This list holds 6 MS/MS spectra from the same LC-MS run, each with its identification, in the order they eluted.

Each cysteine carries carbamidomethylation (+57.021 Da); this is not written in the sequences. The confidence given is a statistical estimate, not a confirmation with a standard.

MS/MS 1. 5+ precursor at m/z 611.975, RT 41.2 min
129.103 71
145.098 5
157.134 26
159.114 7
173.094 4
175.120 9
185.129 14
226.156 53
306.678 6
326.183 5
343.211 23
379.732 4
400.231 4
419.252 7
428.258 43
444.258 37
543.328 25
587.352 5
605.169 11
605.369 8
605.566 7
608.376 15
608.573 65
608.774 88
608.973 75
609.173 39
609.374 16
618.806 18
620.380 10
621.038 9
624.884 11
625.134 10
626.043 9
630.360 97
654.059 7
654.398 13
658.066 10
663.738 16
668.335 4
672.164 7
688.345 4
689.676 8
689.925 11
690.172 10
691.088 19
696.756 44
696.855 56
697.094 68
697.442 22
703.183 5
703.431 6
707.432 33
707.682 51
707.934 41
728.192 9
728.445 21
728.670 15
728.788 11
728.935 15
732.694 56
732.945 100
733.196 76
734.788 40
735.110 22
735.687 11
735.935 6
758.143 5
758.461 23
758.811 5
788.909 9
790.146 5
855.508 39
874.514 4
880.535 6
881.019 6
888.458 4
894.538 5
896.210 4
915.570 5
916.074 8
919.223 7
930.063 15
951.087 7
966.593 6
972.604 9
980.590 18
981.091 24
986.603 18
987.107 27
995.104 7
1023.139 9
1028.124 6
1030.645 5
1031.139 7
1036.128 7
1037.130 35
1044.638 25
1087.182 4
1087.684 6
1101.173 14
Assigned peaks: 175.12: y1+ +R, 343.21: y3+ +PA, 444.26: y4+ +T, 543.33: y5+ +V, 630.36: y6+ +S, 758.46: y7+ +K, 379.73: y7++, 855.51: y8+ +P, 428.26: y8++, 697.44: y13++, 919.22: y24+++, 689.93: b12++, 626.04: b16+++, 995.10: b17++ +I, 663.74: b17+++, 1044.64: b18++ +V, 696.76: b18+++, 1101.17: b19++ +I, 326.18: y3-NH3+, 306.68: y6-H2O++, 419.25: y8-H2O++, 1036.13: b18-NH3++, 608.38: prec-H2O^5, 608.57: prec-NH3^5, 608.77: prec-NH3^5 isotope, 608.97: prec-NH3^5 2nd isotope, 609.17: prec-NH3^5 3rd isotope, 697.09: b18+++ isotope
Call: KTAAQVLIRFHIQRNVIVIPKSVTPAR
P(correct): 99%
Monoisotopic mass: 3054.8295 Da | Protein match: Aldo-keto reductase family 1 member B10 (AKR1B10, O60218) | Neutral mass: 3054.839 Da | Stretches of unproven order: K1-A3, A4-I12, Q13-R14, N15-V16, P25-A26

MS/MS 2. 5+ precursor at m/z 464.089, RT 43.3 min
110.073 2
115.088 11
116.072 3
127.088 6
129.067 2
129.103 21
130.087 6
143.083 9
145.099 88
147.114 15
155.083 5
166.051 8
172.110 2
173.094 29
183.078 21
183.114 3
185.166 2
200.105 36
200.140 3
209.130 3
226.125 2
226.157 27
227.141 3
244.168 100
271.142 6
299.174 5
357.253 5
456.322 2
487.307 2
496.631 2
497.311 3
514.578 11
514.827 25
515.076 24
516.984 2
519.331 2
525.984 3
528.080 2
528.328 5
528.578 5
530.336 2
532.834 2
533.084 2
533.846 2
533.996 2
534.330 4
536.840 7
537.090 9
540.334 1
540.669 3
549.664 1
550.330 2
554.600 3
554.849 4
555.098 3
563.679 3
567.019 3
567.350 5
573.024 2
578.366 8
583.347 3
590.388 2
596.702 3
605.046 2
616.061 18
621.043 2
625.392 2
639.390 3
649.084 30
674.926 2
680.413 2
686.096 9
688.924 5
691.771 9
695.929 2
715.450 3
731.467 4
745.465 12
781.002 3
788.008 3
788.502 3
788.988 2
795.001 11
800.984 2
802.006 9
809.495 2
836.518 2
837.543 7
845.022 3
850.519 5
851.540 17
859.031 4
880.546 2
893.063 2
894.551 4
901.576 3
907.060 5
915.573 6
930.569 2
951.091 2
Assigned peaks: 147.11: y1+ +K, 244.17: y2+ +P, 357.25: y3+ +I, 456.32: y4+ +V, 533.85: y9++, 590.39: y10++ +I, 540.67: y13+++ +RFH, 578.37: y14+++ +I, 616.06: y15+++ +L, 649.08: y16+++ +V, 691.77: y17+++ +Q, 715.45: y18+++ +A, 173.09: b2+ +TA, 583.35: b15+++, 621.04: b16+++ +I, 129.10: y1-H2O+, 130.09: y1-NH3+, 226.16: y2-H2O+, 227.14: y2-NH3+, 155.08: b2-H2O+, 145.10: a2+, 115.09: int. AA-CO, 143.08: int. AA, 172.11: int. AQ-CO, 200.11: int. AQ, 271.14: int. AAQ, 299.17: int. AQV, 110.07: H immonium
Call: TAAQVLIRFHIQRNVIVIPK
P(correct): 99%
Monoisotopic mass: 2315.3954 Da | Protein match: Aldo-keto reductase family 1 member B10 (AKR1B10, O60218) | Neutral mass: 2315.409 Da | Stretches of unproven order: T1-A2, R8-H10, Q12-V15

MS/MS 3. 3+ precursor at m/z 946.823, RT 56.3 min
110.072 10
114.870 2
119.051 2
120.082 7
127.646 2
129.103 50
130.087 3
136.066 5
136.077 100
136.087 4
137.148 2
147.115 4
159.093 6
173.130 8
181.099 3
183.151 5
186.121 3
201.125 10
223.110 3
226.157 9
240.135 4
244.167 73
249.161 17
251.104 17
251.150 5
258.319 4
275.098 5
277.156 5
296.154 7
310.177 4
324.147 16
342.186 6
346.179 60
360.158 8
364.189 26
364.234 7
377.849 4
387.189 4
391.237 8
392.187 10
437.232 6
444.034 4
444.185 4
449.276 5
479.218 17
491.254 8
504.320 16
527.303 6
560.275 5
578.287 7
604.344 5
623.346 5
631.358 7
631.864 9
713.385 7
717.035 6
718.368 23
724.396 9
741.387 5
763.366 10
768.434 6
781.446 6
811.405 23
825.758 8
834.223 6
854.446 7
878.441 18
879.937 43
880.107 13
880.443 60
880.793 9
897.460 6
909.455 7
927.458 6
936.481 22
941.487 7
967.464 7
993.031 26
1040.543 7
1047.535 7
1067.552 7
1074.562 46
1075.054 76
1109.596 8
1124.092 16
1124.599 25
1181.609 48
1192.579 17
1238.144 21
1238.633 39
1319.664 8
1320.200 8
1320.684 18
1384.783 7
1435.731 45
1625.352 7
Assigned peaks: 147.12: y1+ +K, 244.17: y2+ +P, 391.24: y3+ +F, 504.32: y4+ +L, 310.18: y5++ +D, 878.44: y8+ +SGD, 1435.73: y13+, 718.37: y13++, 811.41: y14++ +W, 879.94: y15++ +H, 936.48: y16++ +I, 993.03: y17++ +L, 1074.56: y18++ +Y, 1124.09: y19++ +V, 1181.61: y20++ +D, 1238.14: y21++ +L, 1319.66: y22++ +Y, 201.13: b2+ +LS, 364.19: b3+ +Y, 854.45: b7+, 129.10: y1-H2O+, 130.09: y1-NH3+, 226.16: y2-H2O+, 1320.68: y12-H2O+, 346.18: b3-H2O+, 173.13: a2+, 223.11: int. SY-CO, 249.16: int. YL-CO, 251.10: int. SY, 251.15: int. IH, 277.16: int. YL, 296.15: int. HW-CO, 324.15: int. HW, 364.23: int. LIH, 392.19: int. YLD, 437.23: int. IHW, 479.22: int. SYLD, 491.25: int. YLDV, 527.30: int. YLIH, 110.07: H immonium, 120.08: F immonium, 136.08: Y immonium, 159.09: W immonium, 880.44: y15++ isotope, 1124.60: y19++ isotope
Call: LSYLDVYLIHWPQGFKSGDDLFPK
P(correct): 99%
Monoisotopic mass: 2837.4429 Da | Protein match: Aldo-keto reductase family 1 member B10 (AKR1B10, O60218) | Neutral mass: 2837.447 Da | Stretches of unproven order: L1-S2, P12-K16, S17-D19

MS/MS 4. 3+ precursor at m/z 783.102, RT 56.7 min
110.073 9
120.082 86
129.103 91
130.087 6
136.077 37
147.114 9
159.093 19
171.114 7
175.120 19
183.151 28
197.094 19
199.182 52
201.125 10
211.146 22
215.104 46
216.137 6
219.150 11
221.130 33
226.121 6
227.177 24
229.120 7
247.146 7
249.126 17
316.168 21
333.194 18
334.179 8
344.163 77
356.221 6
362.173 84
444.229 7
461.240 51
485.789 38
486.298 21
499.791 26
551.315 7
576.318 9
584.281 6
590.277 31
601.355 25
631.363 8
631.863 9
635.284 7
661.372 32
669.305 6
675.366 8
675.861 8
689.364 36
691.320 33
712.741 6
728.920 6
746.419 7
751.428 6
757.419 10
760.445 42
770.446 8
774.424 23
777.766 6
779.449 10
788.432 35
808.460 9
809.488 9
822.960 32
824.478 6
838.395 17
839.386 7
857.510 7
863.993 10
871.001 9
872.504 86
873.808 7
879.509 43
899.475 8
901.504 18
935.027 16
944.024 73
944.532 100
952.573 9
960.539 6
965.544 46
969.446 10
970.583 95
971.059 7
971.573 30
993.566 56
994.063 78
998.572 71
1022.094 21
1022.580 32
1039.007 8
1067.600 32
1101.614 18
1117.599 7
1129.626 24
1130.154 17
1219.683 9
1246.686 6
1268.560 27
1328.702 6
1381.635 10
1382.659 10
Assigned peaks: 175.12: y1+ +R, 689.36: y6+, 788.43: y7+ +V, 998.57: y9+ +PI, 499.79: y9++, 1129.63: y10+ +M, 728.92: y13++ +KAK, 779.45: y14++ +T, 822.96: y15++ +S, 879.51: y16++ +L, 944.02: y17++ +E, 993.57: y18++ +V, 215.10: b2+ +(ac)-AT, 362.17: b3+ +F, 461.24: b4+ +V, 590.28: b5+ +E, 675.37: b12++, 994.06: b19++, 444.23: y3-H2O+, 770.45: y7-H2O+, 871.00: y16-NH3++, 197.09: b2-H2O+, 344.16: b3-H2O+, 935.03: b18-NH3++, 334.18: a3+, 171.11: int. GL, 183.15: int. PI-CO, 201.13: int. LS, 211.15: int. PI, 219.15: int. FV-CO, 221.13: int. TF-CO, 229.12: int. VE, 247.15: int. FV, 249.13: int. TF, 120.08: F immonium, 159.09: W immonium, 675.86: b12++ isotope, 944.53: y17++ isotope
Call: (ac)-ATFVELSTKAKMPIVGLGTWR
P(correct): 99%
Monoisotopic mass: 2346.2770 Da | Protein match: Aldo-keto reductase family 1 member B15 (AKR1B15, C9JRZ8) | Neutral mass: 2346.284 Da | Stretches of unproven order: A1-T2, K9-K11, P13-I14, G16-T19

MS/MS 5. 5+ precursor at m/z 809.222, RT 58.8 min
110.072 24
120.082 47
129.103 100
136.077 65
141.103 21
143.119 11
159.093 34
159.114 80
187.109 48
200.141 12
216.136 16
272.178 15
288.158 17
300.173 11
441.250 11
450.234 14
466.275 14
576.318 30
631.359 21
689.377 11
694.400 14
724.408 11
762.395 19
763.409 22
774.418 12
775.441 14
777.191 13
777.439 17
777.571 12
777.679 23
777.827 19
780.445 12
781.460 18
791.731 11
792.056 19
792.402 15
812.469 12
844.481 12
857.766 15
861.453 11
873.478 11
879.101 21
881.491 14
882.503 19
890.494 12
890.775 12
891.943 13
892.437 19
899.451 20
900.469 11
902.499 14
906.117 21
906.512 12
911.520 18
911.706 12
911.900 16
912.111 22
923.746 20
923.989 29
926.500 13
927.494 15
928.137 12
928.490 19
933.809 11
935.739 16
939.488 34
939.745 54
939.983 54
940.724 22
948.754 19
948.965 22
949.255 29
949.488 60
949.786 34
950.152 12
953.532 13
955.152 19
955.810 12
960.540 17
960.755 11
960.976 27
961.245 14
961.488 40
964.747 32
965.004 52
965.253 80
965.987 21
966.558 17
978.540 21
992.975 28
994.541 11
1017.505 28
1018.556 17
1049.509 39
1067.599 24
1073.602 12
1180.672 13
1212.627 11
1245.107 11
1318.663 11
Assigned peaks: 689.38: y11++, 891.94: y14++ +EEM(ox), 992.98: y16++ +SD, 1049.51: y17++ +L, 791.73: y19+++ +FK, 879.10: y21+++ +FD, 912.11: y22+++ +V, 187.11: b2+ +SV, 288.16: b3+ +T, 953.53: b9+, 1067.60: b10+ +N, 1180.67: b11+ +I, 961.49: y7-H2O+, 960.98: y16-CH4SO++, 1017.51: y17-CH4SO++, 900.47: b16-NH3++, 159.11: a2+, 120.08: F immonium, 159.09: W immonium, 892.44: y14++ isotope
Call: SVTPARIVENIQVFDFKLSDEEM(ox)ATILSFNRNWR
P(correct): 90%
Monoisotopic mass: 4041.0418 Da | Protein match: Aldo-keto reductase family 1 member B10 (AKR1B10, O60218) | Neutral mass: 4041.074 Da | Stretches of unproven order: S1-V2, P4-E9, F14-D15, F16-K17, S19-D20, E21-M23, A24-R34

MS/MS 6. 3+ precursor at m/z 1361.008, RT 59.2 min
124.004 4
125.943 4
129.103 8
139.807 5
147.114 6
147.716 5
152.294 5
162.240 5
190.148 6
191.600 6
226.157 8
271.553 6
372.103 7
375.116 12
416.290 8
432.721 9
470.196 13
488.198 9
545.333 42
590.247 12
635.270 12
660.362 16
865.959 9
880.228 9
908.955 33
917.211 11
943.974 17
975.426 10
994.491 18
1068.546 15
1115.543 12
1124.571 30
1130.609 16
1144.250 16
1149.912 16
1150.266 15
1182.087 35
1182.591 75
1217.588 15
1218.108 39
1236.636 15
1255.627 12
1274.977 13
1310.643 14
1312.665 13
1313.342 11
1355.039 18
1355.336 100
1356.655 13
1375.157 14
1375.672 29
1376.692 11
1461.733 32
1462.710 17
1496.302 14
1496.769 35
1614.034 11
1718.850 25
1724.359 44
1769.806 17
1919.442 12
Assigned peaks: 147.11: y1+ +K, 416.29: y4+ +GLV, 545.33: y5+ +E, 660.36: y6+ +D, 1130.61: y10+, 1461.73: y13+ +EAM, 1718.85: y15+ +AW, 375.12: b4+, 488.20: b5+ +L, 635.27: b6+ +F, 943.97: b19++, 994.49: b20++ +T, 1124.57: b22++ +FL, 1182.09: b23++ +D, 1217.59: b24++ +A, 1310.64: b25++ +W, 1375.16: b26++ +E, 129.10: y1-H2O+, 470.20: b5-H2O+, 1355.34: prec-NH3+++, 226.16: int. PK, 1182.59: b23++ isotope
Call: SGDDLFPKDDKGNAIGGKATFLDAWEAMEELVDEGLVK
P(correct): 90%
Monoisotopic mass: 4079.9674 Da | Protein match: Aldo-keto reductase family 1 member B10 (AKR1B10, O60218) | Neutral mass: 4080.002 Da | Stretches of unproven order: S1-D4, P7-A19, F21-L22, A27-M28, E29-V32, G35-V37

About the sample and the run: The specimen is from Homo sapiens. Digested with trypsin. Fragmentation method: HCD.